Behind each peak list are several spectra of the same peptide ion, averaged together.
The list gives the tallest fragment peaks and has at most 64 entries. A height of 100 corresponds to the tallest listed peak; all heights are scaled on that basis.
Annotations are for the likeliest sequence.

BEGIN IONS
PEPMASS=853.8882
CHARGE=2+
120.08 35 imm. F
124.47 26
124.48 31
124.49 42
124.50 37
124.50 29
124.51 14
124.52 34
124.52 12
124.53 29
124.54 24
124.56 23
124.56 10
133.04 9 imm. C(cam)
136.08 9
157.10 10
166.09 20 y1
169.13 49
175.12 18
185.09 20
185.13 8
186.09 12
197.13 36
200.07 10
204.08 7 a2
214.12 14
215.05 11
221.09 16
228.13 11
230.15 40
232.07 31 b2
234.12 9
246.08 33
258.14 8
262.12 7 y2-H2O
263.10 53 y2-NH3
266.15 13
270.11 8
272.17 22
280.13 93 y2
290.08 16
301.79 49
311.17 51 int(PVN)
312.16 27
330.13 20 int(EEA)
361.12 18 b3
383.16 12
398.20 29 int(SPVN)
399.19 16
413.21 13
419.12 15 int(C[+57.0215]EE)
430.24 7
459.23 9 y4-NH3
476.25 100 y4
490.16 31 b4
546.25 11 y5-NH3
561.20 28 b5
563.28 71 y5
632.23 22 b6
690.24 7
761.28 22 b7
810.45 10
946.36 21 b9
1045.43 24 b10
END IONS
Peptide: AC[+57.0215]EEAAEGQVVSPVNF (0.99)
Share of listed intensity explained: 47%
Backbone bonds with an ion: 12 of 15
Protein's organism: Escherichia coli
Order not shown by the fragments: A1-C2, G8-Q9, P13-V14

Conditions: The sample was taken from Escherichia coli. Fragment ions were generated by HCD.